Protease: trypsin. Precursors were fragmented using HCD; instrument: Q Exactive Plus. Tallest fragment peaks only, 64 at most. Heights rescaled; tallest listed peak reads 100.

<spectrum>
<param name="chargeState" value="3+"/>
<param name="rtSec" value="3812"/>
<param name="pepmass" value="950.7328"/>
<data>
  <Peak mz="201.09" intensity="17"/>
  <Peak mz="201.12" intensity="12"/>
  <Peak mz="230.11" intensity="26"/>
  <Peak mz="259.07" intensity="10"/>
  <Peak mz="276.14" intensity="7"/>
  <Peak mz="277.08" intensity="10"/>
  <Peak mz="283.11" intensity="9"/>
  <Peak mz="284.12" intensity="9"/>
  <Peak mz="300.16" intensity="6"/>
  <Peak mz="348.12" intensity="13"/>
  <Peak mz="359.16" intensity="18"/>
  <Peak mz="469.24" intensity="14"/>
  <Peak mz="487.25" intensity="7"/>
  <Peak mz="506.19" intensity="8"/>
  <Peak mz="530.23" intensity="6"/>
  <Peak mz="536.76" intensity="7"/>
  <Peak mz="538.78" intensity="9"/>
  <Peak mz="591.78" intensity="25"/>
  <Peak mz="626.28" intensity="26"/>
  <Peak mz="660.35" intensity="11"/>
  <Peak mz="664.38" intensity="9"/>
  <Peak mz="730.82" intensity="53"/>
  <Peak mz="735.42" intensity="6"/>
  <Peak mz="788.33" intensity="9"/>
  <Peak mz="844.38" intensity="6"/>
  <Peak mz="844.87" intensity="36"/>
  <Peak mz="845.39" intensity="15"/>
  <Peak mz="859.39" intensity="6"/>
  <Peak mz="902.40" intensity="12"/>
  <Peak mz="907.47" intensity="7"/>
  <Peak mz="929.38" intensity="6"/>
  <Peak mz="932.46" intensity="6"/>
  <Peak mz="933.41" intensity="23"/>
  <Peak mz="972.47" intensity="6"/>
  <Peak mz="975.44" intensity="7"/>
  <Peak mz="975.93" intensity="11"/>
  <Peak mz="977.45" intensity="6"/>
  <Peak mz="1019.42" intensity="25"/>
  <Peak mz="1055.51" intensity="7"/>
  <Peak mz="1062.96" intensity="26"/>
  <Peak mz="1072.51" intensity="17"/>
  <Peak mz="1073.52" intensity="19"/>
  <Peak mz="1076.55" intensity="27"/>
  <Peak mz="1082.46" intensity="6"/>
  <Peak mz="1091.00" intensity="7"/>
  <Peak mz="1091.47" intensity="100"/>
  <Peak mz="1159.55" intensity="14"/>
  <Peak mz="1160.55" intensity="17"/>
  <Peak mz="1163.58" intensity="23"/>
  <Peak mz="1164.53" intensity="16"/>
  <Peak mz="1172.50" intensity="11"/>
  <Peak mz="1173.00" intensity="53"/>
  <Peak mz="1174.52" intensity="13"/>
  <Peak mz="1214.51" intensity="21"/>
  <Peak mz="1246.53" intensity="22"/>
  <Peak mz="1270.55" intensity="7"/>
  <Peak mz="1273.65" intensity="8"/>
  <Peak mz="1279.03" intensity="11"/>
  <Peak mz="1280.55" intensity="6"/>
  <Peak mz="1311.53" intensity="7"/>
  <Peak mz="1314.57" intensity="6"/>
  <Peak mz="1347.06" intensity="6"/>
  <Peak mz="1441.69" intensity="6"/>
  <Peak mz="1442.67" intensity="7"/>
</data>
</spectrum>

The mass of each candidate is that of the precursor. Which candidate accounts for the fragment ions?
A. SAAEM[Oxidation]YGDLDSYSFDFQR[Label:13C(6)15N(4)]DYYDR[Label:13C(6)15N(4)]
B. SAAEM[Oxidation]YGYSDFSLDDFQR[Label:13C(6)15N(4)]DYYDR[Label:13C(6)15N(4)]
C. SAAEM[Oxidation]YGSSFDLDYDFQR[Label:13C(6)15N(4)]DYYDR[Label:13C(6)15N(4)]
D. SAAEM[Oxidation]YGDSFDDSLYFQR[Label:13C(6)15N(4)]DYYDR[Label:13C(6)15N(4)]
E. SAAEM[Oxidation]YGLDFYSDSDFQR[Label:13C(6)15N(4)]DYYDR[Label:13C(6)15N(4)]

SAAEM[Oxidation]YGSSFDLDYDFQR[Label:13C(6)15N(4)]DYYDR[Label:13C(6)15N(4)], listed as C.

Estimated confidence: 0.99
Peak identities: 300.16 = y2+; 626.28 = y4+; 591.78 = y8++; 730.82 = y10++; 788.33 = y11++; 844.87 = y12++; 902.40 = y13++; 975.93 = y14++; 1062.96 = y16++; 1091.47 = y17++; 1173.00 = y18++; 1246.53 = y19++; 230.11 = b3+; 359.16 = b4+; 506.19 = b5+; 1164.53 = y8-H2O+; 1280.55 = y9-NH3+; 1082.46 = y17-H2O++; 1214.51 = y19-CH4SO++; 201.09 = internal-AE; 259.07 = internal-EM[Oxidation]-H2O; 276.14 = internal-FQ; 277.08 = internal-EM[Oxidation]; 348.12 = internal-AEM[Oxidation]